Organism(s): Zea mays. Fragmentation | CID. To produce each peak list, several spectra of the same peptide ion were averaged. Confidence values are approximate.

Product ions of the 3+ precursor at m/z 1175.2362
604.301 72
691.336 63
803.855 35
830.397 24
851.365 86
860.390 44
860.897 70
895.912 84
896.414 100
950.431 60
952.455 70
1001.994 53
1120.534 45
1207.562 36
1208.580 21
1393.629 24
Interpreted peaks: 604.301 y5, 691.336 y6, 851.365 y7, 950.431 y8, 1120.534 y10, 1207.562 y11, 1393.629 y13, 830.397 b8, 1208.580 y11 13C
Peptide call: FAPSIEGQLC(+57.02)TIC(+57.02)ELAIVGADASGLVC(+57.02)SPTQMK - 0.90
Molecular formula: C150H247N39O50S4
Monoisotopic mass: 3522.6867 Da
Explained intensity: 48%
Bonds covered: 8 of 32
Residues whose order the peaks leave open: F1-Q8, L9-A20, D21-A22, G24-L25, P29-K33